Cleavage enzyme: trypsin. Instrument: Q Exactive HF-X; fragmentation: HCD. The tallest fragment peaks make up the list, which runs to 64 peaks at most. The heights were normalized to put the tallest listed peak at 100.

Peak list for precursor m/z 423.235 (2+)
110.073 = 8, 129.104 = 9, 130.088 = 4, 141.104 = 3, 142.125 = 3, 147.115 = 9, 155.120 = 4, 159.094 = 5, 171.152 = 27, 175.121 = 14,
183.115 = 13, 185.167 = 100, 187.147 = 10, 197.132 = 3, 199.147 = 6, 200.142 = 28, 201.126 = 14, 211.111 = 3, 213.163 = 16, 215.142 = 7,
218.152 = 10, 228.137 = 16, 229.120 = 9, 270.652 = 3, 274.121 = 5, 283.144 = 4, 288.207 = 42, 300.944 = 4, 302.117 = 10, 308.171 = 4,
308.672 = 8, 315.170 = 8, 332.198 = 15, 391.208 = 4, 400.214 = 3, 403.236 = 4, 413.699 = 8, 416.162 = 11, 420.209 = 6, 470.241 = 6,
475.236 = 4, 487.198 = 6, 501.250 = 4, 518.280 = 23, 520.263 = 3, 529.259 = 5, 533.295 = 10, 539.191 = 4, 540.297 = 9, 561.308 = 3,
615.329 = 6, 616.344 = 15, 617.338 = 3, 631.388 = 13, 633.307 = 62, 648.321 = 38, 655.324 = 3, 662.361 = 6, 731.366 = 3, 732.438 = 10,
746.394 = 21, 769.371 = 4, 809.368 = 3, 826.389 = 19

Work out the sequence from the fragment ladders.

The precursor's neutral mass is 844.455 Da, given m/z 423.235 and charge 2+.

Stepping through the y ions from the C-terminus, beginning from water plus a proton (19.018):
y1 147.115: +128.097 = K
y2 218.152: +71.037 = A
y3 332.198: +114.046 = N
y4 518.280: +186.082 = W
y5 633.307: +115.027 = D
y6 746.394: +113.087 = L/I
From the last y ion up to MH+: 99.07 = V

Matched to VIDWNAK, 844.444 Da calc. The mass differences alone cannot distinguish L from I.

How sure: 0.99
Annotation: 185.167 -> a2 | 633.307 -> y5 | 200.142 -> y2-H2O | 518.280 -> y4 | 746.394 -> y6 | 213.163 -> b2 | 332.198 -> y3 | 201.126 -> y2-NH3 | 416.162 -> internal-DWN | 218.152 -> y2 | 129.104 -> y1-H2O | 147.115 -> y1 | 315.170 -> y3-NH3 | 487.198 -> internal-DWNA | 159.094 -> W immonium | 130.088 -> y1-NH3 | 501.250 -> y4-NH3